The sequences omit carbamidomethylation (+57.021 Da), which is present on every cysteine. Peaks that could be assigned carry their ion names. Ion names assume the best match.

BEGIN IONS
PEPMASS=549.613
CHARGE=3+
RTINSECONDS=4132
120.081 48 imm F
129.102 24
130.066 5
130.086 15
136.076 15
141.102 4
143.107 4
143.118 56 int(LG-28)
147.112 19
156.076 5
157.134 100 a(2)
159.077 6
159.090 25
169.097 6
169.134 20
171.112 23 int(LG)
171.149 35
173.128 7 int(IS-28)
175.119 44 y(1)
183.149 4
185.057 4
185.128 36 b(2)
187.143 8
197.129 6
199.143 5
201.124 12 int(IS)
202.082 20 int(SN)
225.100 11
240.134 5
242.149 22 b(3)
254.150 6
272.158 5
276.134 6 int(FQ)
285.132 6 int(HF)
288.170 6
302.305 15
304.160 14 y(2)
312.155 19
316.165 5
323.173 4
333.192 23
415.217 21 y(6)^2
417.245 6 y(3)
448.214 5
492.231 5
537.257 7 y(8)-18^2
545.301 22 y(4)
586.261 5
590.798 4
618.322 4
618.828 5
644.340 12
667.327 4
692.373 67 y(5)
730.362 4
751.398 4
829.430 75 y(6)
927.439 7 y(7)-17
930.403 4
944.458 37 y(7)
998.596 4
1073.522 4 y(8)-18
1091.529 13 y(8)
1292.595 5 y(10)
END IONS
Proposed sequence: ALGISNFN(deam)HFQIER
Match probability: 99%
Elemental formula: C74H111N21O22 | Calculated monoisotopic mass: 1645.8213 Da | Explained intensity: 64% | Order not shown by the fragments: A1-L2, S5-N6

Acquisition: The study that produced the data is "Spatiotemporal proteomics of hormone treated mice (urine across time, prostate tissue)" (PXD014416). Organism of origin: Mus musculus. Experimental condition: material: prostate; treatment: untreated; time: 8 weeks. Proteolysis was carried out with trypsin. The fragmentation method was HCD, and the measurements were made on Q Exactive.